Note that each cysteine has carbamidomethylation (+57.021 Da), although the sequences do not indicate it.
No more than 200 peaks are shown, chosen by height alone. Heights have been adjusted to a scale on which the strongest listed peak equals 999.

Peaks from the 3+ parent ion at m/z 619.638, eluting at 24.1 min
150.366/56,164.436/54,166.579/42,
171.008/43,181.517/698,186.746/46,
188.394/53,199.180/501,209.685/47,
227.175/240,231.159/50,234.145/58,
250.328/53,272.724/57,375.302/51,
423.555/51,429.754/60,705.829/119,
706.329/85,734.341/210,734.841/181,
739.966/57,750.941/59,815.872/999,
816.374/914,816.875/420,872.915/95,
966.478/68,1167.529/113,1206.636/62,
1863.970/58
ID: IIYGGSVSDTNCKDLSK 90%
PTMs: only the fixed ones; Bond coverage: 5 of 16
Fragment matches:
- 199.180: a2
- 227.175: b2
- 234.145: y2
- 705.829: y13^2
- 706.329: y13^2 isotope
- 734.341: y14^2
- 734.841: y14^2 isotope
- 815.872: y15^2
- 816.374: y15^2 isotope
- 816.875: y15^2 2nd isotope
- 1167.529: y10

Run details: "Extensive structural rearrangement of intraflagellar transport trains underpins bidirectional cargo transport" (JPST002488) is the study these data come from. The sample was sourced from Chlamydomonas reinhardtii. Deciliated cilia cross-linked in situ with 1 mM DSSO, acetone precipitated, reduced, alkylated, digested with trypsin/LysC, C18 desalted, fractionated by Superdex 30 size exclusion chromatography; Orbitrap Eclipse LC-MS with FAIMS at several compensation voltages. Conditions of this sample: strain: CC-4422 (dhc1b-3, mt+); genotype: dhc1b-3 temperature-sensitive dynein-2 heavy chain mutant; material: cilia; treatment: 34 °C for 10 hours, in situ DSSO cross-linking; medium: Tris-acetate-phosphate (TAP); extract: DSSO cross-linked peptides, size exclusion chromatography fraction; fraction: SEC C4. Cleaved with trypsin. Measurements were performed with Orbitrap Eclipse as the instrument.